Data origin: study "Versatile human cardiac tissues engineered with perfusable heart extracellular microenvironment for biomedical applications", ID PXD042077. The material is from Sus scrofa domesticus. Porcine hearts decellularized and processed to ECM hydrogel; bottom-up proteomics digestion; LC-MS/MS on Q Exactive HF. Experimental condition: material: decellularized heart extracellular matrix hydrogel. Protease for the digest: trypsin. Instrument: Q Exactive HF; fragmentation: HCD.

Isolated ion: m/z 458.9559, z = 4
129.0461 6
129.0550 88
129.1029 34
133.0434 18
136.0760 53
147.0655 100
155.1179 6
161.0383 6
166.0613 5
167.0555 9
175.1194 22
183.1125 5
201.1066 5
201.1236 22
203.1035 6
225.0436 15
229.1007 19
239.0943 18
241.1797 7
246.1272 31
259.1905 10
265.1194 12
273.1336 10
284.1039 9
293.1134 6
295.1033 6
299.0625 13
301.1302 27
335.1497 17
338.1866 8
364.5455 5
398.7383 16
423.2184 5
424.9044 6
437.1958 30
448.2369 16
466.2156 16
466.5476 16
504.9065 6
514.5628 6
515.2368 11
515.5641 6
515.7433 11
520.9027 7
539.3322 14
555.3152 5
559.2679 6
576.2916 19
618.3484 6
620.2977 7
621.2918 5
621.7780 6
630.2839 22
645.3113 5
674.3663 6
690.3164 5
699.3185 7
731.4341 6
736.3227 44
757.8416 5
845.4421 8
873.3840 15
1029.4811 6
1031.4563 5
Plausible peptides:
1) C[Carbamidomethyl]LYHTEGVHC[Carbamidomethyl]QLC[Carbamidomethyl]R [0.99]
Molecular formula: C75H117N25O23S3
Monoisotopic mass: 1831.7916 Da
Precursor mass error: +1.6 ppm
Matched intensity: 38%
Cleavages seen: 9 of 13
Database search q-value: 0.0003
Precursor neutral mass: 1831.794 Da
Order taken from the database: C1-Y3, T5-E6, G7-V8
Peak annotations: 175.1194 is y1 +R | 335.1497 is y2 +C[Carbamidomethyl] | 448.2369 is y3 +L | 576.2916 is y4 +Q | 736.3227 is y5 +C[Carbamidomethyl] | 873.3840 is y6 +H | 437.1958 is y6(2+) | 1029.4811 is y8 +GV | 515.2368 is y8(2+) | 630.2839 is y10(2+) +TE | 466.2156 is y11(3+) +H | 559.2679 is y4-17 | 621.7780 is y10-17(2+) | 133.0434 is a1 | 246.1272 is a2 | 136.0760 is imm. Y | 466.5476 is y11(3+) M+1 | 515.7433 is y8(2+) M+1